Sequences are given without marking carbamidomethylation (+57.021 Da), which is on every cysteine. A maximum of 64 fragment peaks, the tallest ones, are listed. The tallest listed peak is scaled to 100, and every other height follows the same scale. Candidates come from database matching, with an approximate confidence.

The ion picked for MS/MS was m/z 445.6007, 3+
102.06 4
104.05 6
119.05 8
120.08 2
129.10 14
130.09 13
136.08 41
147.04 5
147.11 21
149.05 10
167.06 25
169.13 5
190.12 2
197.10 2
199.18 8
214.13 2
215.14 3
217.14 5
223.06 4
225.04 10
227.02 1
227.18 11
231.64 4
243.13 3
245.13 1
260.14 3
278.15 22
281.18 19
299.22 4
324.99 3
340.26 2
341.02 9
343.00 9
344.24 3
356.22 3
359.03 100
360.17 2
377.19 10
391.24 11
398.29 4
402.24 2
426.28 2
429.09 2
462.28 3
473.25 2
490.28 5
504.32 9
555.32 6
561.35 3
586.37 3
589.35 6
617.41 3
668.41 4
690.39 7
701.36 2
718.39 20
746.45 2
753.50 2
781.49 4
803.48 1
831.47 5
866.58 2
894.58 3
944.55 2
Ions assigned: [(147.11, "y1"), (278.15, "y2"), (391.24, "y3"), (504.32, "y4"), (617.41, "y5"), (746.45, "y6"), (586.37, "y10^2"), (377.19, "b3"), (490.28, "b4"), (589.35, "b5"), (718.39, "b6"), (831.47, "b7"), (944.55, "b8"), (129.10, "y1-H2O"), (130.09, "y1-NH3"), (260.14, "y2-H2O"), (360.17, "b3-NH3"), (473.25, "b4-NH3"), (701.36, "b6-NH3"), (462.28, "a4"), (561.35, "a5"), (690.39, "a6"), (803.48, "a7"), (340.26, "ILL internal"), (356.22, "EIL internal"), (426.28, "GRIV internal"), (102.06, "immonium E"), (104.05, "immonium M"), (136.08, "immonium Y")]
Possible sequences:
- YGRIVEILLMK	confident
Chemical formula: C62H107N15O15S | Precursor mass error: +0.8 ppm | Intensity explained: 44% | Bond coverage: 9 of 10 | Measured neutral mass: 1333.780 Da

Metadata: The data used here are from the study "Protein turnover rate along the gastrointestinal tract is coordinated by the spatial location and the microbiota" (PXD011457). Derived from Mus musculus. The sample: fraction: SAX fraction pH 3. For digestion, trypsin was used. Acquired with HCD fragmentation.